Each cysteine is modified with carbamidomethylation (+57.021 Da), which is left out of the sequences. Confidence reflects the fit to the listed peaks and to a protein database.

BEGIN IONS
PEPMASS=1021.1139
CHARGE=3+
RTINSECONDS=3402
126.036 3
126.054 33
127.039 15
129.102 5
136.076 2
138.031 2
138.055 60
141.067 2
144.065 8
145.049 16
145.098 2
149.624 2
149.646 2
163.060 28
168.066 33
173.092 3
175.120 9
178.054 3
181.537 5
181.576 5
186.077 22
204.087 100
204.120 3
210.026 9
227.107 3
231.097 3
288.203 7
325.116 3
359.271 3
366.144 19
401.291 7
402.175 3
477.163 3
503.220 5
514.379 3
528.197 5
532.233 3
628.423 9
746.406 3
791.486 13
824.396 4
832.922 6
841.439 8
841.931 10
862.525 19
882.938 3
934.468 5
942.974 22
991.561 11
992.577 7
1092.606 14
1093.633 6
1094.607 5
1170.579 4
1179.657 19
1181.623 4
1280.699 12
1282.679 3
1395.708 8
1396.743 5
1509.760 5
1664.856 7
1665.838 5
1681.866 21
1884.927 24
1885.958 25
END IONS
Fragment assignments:
y(1) +R 175.12
y(2) +L 288.20
y(3) +L 401.29
y(4) +L 514.38
y(5) +N 628.42
y(6) +Y 791.49
y(7) +A 862.53
y(8) +E 991.56
y(9) +T 1092.61
y(10) +S 1179.66
y(11) +T 1280.70
y(12) +D 1395.71
y(13) +N 1509.76
b(2) +TA 173.09
a(2) 145.10
HexNAc fragment 138.06
HexNAc fragment 144.07
HexNAc-2H2O 168.07
HexNAc-H2O 186.08
HexNAc 204.09
HexHexNAc 366.14
Hex2HexNAc 528.20
Y0(2+) 841.44
Y1(2+) 942.97
Y0 1681.87
Y1 1884.93
int TE 231.10
imm Y 136.08
Top candidate: TAN[Glycan:HexNAc2Hex6]DTSTEAYNLLLR selected as M+1 0.90
Modified residues: an N-glycan of composition HexNAc2Hex6 on N3
Molecular formula: C123H202N22O67
Theoretical neutral mass: 3059.3076 Da
Share of listed intensity explained: 65%
Bonds covered: 13 of 14
Taxon: Homo sapiens

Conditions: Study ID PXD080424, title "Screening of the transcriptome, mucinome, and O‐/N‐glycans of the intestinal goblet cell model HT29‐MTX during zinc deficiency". Origin (species): Homo sapiens. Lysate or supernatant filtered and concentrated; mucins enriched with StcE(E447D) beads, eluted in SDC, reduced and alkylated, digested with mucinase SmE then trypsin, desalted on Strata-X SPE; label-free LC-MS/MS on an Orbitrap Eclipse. Protease for the digest: trypsin. Run on Orbitrap Eclipse, fragmented with HCD.